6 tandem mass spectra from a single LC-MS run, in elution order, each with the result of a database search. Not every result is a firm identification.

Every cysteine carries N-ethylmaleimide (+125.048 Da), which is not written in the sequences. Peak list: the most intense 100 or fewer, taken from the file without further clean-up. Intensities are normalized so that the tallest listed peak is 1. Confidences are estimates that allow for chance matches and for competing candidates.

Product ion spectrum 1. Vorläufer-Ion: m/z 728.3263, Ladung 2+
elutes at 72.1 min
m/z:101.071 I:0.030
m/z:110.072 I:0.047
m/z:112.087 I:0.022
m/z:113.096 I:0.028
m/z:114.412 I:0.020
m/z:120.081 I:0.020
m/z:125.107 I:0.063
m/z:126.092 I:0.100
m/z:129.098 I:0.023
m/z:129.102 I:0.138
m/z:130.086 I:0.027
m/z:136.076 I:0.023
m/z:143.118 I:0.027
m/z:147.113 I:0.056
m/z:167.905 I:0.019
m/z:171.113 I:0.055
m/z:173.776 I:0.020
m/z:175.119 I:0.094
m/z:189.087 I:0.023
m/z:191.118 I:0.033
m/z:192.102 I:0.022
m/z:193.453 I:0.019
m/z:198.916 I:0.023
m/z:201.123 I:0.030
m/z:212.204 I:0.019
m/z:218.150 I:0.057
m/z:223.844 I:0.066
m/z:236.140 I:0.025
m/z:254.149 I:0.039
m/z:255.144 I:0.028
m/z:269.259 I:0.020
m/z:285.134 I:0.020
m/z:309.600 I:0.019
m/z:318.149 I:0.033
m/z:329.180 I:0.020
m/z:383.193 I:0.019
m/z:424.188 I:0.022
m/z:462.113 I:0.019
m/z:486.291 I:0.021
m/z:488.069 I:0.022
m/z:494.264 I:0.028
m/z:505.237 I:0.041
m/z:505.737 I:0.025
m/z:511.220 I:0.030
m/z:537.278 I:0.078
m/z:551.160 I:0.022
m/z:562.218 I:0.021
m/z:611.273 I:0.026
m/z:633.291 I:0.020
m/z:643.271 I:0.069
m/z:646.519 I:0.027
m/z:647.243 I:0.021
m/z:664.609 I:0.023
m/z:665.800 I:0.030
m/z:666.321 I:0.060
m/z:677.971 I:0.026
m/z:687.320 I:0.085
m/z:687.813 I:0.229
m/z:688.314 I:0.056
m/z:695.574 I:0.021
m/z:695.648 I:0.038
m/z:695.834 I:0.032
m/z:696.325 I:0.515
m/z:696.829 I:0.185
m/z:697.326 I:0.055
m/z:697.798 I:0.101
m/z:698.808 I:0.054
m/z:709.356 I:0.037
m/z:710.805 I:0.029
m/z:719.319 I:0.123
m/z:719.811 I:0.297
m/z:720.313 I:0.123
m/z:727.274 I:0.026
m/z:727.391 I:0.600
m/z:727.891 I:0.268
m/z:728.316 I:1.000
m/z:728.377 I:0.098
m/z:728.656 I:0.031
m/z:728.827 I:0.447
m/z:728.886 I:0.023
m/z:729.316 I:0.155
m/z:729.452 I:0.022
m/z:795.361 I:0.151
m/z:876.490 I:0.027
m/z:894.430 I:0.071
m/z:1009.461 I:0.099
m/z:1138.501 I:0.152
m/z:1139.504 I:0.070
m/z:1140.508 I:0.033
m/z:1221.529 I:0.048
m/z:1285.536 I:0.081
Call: (ac)-KM(ox)EDVEESFQR, probability 85%
Modifications: acetylation on the N-terminus and oxidation on M2 | Formula: C60H94N16O24S | Residues whose order the peaks leave open: S8-Q10
Assigned peaks:
- 696.33: precursor-CH4SO 2+
- 719.81: precursor-NH3 2+
- 696.83: precursor-CH4SO 2+ M+1
- 1138.50: y9
- 795.36: y6
- 719.32: precursor-H2O 2+
- 720.31: precursor-NH3 2+ M+1
- 1009.46: y8
- 175.12: y1
- 1285.54: y10
- 537.28: y4
- 894.43: y7
- 1139.50: y9 M+1
- 643.27: y10 2+
- 666.32: y5
- 697.33: precursor-CH4SO 2+ M+2
- 171.11: b1
- 505.24: y8 2+
- 254.15: b2-CH4SO
- 1140.51: y9 M+2
- 318.15: b2
- 101.07: Q immonium
- 143.12: a1
- 611.27: y10-CH4SO 2+
- 505.74: y8 2+ M+1
- 112.09: R-NH3 immonium
- 562.22: b4
- 120.08: F immonium
- 383.19: b3-CH4SO

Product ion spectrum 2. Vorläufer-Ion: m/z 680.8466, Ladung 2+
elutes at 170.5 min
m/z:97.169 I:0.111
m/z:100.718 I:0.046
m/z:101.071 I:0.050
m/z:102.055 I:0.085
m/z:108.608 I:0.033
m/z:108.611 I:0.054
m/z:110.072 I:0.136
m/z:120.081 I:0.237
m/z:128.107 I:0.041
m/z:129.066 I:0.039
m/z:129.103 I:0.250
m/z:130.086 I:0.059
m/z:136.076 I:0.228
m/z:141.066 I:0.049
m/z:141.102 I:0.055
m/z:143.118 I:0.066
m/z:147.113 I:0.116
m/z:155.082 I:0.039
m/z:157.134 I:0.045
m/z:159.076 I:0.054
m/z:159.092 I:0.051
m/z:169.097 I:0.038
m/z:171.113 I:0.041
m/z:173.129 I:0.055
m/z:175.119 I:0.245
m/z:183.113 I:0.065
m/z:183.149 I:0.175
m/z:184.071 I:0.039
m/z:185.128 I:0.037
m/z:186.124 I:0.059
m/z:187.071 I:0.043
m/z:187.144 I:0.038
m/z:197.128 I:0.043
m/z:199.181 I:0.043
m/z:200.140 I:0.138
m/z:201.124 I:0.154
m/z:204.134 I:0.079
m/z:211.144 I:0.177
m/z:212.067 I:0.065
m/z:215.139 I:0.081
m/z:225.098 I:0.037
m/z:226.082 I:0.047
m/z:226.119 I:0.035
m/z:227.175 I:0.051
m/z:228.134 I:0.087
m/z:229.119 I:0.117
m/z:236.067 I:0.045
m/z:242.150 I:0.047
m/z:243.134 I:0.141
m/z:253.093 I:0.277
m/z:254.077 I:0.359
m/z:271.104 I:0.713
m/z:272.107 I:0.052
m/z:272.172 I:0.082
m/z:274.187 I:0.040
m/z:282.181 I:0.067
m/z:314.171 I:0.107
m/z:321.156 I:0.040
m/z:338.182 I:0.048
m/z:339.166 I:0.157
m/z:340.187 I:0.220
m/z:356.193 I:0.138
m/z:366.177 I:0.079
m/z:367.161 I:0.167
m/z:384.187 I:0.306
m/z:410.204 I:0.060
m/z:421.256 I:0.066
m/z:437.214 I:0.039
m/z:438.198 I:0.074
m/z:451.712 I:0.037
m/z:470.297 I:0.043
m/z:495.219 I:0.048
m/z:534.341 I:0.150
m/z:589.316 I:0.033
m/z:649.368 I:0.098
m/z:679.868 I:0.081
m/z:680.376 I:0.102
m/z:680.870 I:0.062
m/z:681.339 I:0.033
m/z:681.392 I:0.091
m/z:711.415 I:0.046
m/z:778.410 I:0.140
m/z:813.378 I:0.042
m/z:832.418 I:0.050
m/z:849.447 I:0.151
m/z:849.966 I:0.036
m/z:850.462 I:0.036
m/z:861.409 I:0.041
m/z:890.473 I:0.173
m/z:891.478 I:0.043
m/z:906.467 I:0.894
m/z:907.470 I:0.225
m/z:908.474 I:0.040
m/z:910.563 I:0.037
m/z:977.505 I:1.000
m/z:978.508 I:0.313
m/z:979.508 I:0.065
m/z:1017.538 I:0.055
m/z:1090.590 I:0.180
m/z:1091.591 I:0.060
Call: not identified

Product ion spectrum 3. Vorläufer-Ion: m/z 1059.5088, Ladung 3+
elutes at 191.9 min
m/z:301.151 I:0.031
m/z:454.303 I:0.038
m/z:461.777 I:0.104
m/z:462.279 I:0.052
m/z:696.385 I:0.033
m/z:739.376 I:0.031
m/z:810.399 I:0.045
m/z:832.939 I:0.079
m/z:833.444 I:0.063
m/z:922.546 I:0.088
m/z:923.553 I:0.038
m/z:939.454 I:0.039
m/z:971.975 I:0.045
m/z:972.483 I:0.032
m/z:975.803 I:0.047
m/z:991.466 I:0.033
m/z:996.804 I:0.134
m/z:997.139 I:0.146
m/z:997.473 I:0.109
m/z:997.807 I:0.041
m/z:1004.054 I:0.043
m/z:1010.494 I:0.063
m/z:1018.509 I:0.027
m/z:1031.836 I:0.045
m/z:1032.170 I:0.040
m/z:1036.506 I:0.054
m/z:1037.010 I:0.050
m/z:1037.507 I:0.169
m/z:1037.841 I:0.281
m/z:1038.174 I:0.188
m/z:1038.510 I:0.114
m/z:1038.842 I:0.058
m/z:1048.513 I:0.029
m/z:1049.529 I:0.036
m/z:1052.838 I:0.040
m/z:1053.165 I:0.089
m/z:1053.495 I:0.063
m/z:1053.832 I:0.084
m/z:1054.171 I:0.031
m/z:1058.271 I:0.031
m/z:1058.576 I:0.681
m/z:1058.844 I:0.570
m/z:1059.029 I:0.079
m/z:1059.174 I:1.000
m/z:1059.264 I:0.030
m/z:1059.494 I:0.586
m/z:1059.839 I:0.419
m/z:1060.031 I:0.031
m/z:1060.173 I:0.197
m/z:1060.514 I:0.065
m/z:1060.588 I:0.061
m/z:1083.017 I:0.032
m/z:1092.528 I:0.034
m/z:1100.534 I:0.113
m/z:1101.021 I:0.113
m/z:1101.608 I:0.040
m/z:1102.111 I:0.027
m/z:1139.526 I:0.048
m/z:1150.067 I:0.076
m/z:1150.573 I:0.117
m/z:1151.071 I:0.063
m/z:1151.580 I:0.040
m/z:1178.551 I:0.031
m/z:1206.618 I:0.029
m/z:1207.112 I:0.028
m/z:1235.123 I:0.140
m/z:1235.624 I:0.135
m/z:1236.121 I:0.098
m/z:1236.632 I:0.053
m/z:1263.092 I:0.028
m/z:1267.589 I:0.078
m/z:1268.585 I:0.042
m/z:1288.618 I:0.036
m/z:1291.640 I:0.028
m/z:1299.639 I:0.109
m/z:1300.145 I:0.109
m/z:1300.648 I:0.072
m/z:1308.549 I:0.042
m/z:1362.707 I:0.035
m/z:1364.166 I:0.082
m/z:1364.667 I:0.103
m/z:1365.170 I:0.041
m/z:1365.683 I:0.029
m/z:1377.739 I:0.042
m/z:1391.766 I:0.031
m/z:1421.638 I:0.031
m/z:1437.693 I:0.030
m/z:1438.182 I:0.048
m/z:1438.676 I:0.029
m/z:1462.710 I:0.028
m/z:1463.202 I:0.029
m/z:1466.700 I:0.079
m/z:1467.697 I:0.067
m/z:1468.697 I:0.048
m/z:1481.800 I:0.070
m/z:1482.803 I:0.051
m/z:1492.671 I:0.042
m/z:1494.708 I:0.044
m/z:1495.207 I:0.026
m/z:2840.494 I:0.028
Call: SVNM(ox)EEGLVQEYDRLKQEAEATATQYR via the M+2 peak, probability 99%
Modifications: oxidation on M4 | Formula: C133H212N38O50S | Residues whose order the peaks leave open: S1-V2, Y12-D13, R14-K16, T22-R27
Assigned peaks:
- 1059.17: precursor 3+ M+1
- 1058.84: precursor 3+
- 1037.84: precursor-CH4SO 3+ M+1
- 1038.17: precursor-CH4SO 3+ M+2
- 1037.51: precursor-CH4SO 3+
- 997.14: y25 3+ M+1
- 1235.12: y21 2+
- 1235.62: y21 2+ M+1
- 996.80: y25 3+
- 1150.57: y19 2+ M+1
- 1038.51: precursor-CH4SO 3+ M+3
- 1100.53: y18 2+
- 1299.64: y22 2+
- 997.47: y25 3+ M+2
- 1300.15: y22 2+ M+1
- 1364.67: y23 2+ M+1
- 1236.12: y21 2+ M+2
- 1053.17: precursor-NH3 3+
- 1053.83: precursor-NH3 3+ M+2
- 1364.17: y23 2+
- 832.94: y14 2+
- 1267.59: y11
- 1150.07: y19 2+
- 1300.65: y22 2+ M+2
- 1151.07: y19 2+ M+2
- 833.44: y14 2+ M+1
- 1010.49: y9
- 1053.50: precursor-NH3 3+ M+1
- 1036.51: y17 2+
- 1236.63: y21 2+ M+3
- 1037.01: y17 2+ M+1
- 1139.53: y10
- 971.98: y16 2+
- 810.40: y7
- 1494.71: y25 2+
- 1268.59: y11 M+1
- 1365.17: y23 2+ M+2
- 997.81: y25 3+ M+3
- 1052.84: precursor-H2O 3+
- 1151.58: y19 2+ M+3
- 939.45: y8
- 1083.02: b18 2+
- 972.48: y16 2+ M+1
- 301.15: b3
- 1054.17: precursor-NH3 3+ M+3
- 739.38: y6
- 1437.69: y24 2+
- 1463.20: y25-CH4SO 2+ M+1
- 1206.62: y20 2+
- 1365.68: y23 2+ M+3
- 1462.71: y25-CH4SO 2+
- 1207.11: y20 2+ M+1
- 1018.51: b17 2+
- 1495.21: y25 2+ M+1

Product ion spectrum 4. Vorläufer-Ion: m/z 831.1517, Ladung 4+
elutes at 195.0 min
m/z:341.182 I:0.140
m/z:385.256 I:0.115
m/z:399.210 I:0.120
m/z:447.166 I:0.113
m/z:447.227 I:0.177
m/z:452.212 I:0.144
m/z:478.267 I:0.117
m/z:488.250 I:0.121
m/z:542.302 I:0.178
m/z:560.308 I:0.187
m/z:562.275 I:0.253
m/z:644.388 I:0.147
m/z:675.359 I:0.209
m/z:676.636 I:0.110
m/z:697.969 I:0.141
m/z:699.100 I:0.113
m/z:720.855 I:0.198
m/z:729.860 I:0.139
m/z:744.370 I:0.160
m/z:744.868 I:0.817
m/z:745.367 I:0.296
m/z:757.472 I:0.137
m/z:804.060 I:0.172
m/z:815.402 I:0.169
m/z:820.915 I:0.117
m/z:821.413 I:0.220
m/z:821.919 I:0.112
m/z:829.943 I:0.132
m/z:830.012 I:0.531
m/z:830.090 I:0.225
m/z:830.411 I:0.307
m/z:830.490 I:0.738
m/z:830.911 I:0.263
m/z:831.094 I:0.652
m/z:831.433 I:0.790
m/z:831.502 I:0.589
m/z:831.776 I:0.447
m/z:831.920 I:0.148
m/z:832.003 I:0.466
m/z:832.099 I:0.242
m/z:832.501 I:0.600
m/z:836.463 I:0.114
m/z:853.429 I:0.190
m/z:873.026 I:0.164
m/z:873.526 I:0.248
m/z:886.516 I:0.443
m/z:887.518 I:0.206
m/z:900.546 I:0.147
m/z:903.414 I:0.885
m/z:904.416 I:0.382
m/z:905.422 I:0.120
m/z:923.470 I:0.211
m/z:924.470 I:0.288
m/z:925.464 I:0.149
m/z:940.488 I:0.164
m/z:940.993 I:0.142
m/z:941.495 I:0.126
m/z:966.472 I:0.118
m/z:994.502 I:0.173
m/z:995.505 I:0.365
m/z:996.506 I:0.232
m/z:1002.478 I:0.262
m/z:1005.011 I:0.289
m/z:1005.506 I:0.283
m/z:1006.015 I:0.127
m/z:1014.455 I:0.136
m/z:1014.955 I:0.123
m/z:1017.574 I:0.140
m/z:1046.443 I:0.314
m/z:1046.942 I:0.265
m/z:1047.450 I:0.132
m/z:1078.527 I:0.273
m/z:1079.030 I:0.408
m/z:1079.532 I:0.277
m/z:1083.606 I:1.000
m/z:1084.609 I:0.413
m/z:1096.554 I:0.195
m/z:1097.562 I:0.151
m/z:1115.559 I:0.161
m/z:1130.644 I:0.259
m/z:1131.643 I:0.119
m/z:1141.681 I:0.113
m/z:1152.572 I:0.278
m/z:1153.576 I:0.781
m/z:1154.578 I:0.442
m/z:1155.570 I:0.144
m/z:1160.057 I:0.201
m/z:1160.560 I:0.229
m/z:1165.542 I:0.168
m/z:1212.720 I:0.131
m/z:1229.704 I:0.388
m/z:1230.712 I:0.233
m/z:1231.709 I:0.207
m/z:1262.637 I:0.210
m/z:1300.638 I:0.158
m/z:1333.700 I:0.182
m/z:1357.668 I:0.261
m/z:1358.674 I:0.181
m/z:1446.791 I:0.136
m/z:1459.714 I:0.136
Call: LRNFIIEPFVPHTDAEEM(ox)YVCIYSHR via the M+1 peak, probability 99%
Modifications: oxidation on M18 | Formula: C151H222N38O43S2 | Residues whose order the peaks leave open: L1-I5, P8-F9, P11-E16, S24-R26
Assigned peaks:
- 903.41: y6
- 886.52: b7
- 1079.03: b18 2+ M+1
- 1229.70: b10
- 904.42: y6 M+1
- 1046.44: y16 2+
- 1005.01: b17 2+
- 1005.51: b17 2+ M+1
- 1079.53: b18 2+ M+2
- 1078.53: b18 2+
- 1046.94: y16 2+ M+1
- 1002.48: y7
- 1130.64: b9
- 562.28: y4
- 1230.71: b10 M+1
- 1160.56: b19 2+ M+1
- 675.36: y5
- 1231.71: b10 M+2
- 887.52: b7 M+1
- 1160.06: b19 2+
- 1165.54: y8
- 940.49: b16 2+
- 644.39: b5
- 452.21: y6 2+
- 940.99: b16 2+ M+1
- 697.97: y16 3+
- 757.47: b6
- 1446.79: b12-NH3
- 1014.46: y16-CH4SO 2+
- 1047.45: y16 2+ M+2
- 1006.02: b17 2+ M+2
- 941.50: b16 2+ M+2
- 1014.96: y16-CH4SO 2+ M+1
- 399.21: y3
- 905.42: y6 M+2
- 1131.64: b9 M+1

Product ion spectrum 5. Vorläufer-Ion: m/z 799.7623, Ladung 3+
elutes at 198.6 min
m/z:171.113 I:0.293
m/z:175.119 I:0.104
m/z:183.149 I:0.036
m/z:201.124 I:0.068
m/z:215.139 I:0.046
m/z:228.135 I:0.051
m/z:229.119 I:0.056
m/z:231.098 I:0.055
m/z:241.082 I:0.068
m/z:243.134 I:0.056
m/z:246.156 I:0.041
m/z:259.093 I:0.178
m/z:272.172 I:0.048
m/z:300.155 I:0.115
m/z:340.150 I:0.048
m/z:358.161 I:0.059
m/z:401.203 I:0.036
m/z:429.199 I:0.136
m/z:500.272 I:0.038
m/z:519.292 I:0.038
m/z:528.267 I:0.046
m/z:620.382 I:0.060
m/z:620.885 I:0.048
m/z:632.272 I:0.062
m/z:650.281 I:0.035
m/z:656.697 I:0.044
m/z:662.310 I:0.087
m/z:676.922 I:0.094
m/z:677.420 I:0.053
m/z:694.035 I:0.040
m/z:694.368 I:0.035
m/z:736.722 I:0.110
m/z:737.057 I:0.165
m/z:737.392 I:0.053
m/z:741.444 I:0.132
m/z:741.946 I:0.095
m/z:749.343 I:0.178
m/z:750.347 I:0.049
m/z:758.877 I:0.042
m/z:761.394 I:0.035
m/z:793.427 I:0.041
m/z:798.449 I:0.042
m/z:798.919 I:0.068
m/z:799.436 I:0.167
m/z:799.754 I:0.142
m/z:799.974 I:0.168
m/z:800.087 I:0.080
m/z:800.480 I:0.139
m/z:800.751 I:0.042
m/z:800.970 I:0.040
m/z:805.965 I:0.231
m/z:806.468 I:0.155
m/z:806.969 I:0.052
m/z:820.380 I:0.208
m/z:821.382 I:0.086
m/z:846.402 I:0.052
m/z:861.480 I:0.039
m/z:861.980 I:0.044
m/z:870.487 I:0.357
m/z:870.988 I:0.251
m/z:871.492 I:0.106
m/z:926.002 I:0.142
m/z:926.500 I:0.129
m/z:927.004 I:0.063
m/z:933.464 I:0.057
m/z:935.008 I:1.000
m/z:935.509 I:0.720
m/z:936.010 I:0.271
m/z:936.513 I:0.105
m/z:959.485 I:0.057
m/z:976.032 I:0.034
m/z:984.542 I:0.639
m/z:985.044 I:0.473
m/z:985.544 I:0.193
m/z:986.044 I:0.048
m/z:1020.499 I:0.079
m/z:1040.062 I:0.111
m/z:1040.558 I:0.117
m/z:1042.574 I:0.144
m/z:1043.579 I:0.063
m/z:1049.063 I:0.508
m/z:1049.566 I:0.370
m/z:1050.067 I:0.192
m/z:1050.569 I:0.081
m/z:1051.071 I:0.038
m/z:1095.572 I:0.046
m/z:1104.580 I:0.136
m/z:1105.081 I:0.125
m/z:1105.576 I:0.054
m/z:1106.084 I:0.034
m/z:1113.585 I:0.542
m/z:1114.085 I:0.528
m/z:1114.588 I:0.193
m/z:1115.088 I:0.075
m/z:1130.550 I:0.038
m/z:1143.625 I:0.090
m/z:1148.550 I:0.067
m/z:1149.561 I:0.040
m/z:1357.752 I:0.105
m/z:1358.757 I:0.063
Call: GIEEVEEEELSLLKEQIRPR via the M+1 peak, probability 99%
Modifications: none | Formula: C103H174N28O37 | Residues whose order the peaks leave open: G1-I2, S11-R18
Assigned peaks:
- 935.01: y15 2+
- 935.51: y15 2+ M+1
- 984.54: y16 2+
- 1113.59: y18 2+
- 1114.09: y18 2+ M+1
- 1049.06: y17 2+
- 985.04: y16 2+ M+1
- 1049.57: y17 2+ M+1
- 870.49: y14 2+
- 171.11: b2
- 936.01: y15 2+ M+2
- 870.99: y14 2+ M+1
- 805.97: y13 2+
- 985.54: y16 2+ M+2
- 1114.59: y18 2+ M+2
- 1050.07: y17 2+ M+2
- 259.09: internal EE
- 806.47: y13 2+ M+1
- 926.00: y15-H2O 2+
- 1104.58: y18-H2O 2+
- 429.20: b4
- 741.44: y12 2+
- 926.50: y15-H2O 2+ M+1
- 1105.08: y18-H2O 2+ M+1
- 1040.56: y17-H2O 2+ M+1
- 300.16: b3
- 1040.06: y17-H2O 2+
- 871.49: y14 2+ M+2
- 936.51: y15 2+ M+3
- 175.12: y1
- 741.95: y12 2+ M+1
- 676.92: y11 2+
- 1050.57: y17 2+ M+3
- 1115.09: y18 2+ M+3
- 241.08: internal EE-H2O
- 201.12: internal LS
- 927.00: y15-H2O 2+ M+2
- 620.38: y10 2+
- 358.16: internal EEV
- 229.12: internal EV
- 243.13: internal IE
- 231.10: internal EE-CO
- 1105.58: y18-H2O 2+ M+2
- 677.42: y11 2+ M+1
- 806.97: y13 2+ M+2
- 986.04: y16 2+ M+3
- 620.89: y10 2+ M+1
- 272.17: y2
- 340.15: internal EEV-H2O
- 215.14: internal IE-CO
- 528.27: b5
- 861.98: y14-H2O 2+ M+1
- 793.43: precursor-H2O 3+
- 861.48: y14-H2O 2+
- 500.27: a5
- 401.20: a4
- 976.03: y16-NH3 2+
- 1106.08: y18-H2O 2+ M+3

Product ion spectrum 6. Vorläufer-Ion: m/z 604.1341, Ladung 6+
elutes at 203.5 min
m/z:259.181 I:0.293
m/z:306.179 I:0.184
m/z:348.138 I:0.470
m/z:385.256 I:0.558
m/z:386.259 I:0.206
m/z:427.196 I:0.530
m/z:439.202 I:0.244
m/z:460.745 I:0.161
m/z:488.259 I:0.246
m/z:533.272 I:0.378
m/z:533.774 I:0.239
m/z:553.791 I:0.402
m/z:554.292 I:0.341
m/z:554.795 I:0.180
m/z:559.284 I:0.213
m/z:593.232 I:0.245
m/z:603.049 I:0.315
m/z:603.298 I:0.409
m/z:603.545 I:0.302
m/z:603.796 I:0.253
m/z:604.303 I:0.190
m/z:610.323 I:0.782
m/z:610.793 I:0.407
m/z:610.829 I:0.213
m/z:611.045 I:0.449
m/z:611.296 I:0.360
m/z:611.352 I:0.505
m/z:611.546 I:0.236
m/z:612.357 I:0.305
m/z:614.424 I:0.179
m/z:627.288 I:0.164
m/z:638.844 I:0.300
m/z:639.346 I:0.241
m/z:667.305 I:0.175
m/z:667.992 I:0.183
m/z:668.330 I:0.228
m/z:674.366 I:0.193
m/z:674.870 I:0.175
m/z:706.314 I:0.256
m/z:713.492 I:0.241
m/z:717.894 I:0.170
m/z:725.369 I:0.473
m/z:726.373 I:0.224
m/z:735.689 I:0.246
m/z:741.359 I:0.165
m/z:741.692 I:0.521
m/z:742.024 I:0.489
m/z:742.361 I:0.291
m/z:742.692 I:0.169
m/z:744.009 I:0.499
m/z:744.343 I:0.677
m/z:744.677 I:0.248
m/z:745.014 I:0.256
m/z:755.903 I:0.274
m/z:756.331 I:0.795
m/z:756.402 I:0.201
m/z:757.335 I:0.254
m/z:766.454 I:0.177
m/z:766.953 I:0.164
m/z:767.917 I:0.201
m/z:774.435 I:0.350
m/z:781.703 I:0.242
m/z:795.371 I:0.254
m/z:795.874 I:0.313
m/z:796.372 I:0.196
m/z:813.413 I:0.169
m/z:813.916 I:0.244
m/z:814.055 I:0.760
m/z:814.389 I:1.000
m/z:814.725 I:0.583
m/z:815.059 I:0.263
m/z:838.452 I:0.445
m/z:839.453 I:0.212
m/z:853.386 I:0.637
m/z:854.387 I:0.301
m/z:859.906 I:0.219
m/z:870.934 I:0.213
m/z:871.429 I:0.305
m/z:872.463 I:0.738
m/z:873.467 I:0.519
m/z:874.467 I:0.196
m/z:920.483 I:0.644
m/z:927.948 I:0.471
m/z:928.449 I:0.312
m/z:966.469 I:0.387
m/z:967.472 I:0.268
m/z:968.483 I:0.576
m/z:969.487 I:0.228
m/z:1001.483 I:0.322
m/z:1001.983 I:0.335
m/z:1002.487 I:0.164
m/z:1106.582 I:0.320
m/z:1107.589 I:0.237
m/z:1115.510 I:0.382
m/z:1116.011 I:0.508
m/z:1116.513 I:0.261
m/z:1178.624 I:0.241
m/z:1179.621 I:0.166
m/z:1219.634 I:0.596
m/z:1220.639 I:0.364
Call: VIFIDHNEPLPLCFNDDYKPFHLDGQLHR via the M+2 peak, probability 99%
Modifications: only the fixed ones | Formula: C167H241N43O46S | Residues whose order the peaks leave open: V1-E8, P20-F21, D24-R29
Assigned peaks:
- 814.39: y19 3+ M+1
- 610.32: y10 2+
- 814.06: y19 3+
- 744.34: y17 3+ M+1
- 1219.63: y10
- 814.73: y19 3+ M+2
- 968.48: b8
- 1116.01: y17 2+ M+1
- 744.01: y17 3+
- 725.37: y6
- 927.95: y15 2+
- 838.45: y7
- 1115.51: y17 2+
- 533.27: b9 2+
- 1220.64: y10 M+1
- 1001.98: y16 2+ M+1
- 1001.48: y16 2+
- 928.45: y15 2+ M+1
- 871.43: y14 2+ M+1
- 755.90: y12 2+
- 815.06: y19 3+ M+3
- 1116.51: y17 2+ M+2
- 745.01: y17 3+ M+3
- 603.80: precursor 6+
- 744.68: y17 3+ M+2
- 488.26: y8 2+
- 813.92: y13 2+ M+1
- 439.20: internal PLC
- 781.70: y18 3+
- 1178.62: b10
- 533.77: b9 2+ M+1
- 668.33: y16 3+ M+1
- 969.49: b8 M+1
- 726.37: y6 M+1
- 610.83: y10 2+ M+1
- 870.93: y14 2+
- 839.45: y7 M+1
- 756.40: y12 2+ M+1
- 674.37: y11 2+
- 667.99: y16 3+
- 674.87: y11 2+ M+1
- 813.41: y13 2+
- 1179.62: b10 M+1
- 1002.49: y16 2+ M+2

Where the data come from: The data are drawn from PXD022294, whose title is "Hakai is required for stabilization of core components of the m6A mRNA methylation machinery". Organism of origin: Drosophila melanogaster. The sample: strain: S2R+; material: cells; genotype: control knockdown (lacZ dsRNA). Enzyme: trypsin. Mass spectrometer Q Exactive Plus, fragmentation HCD.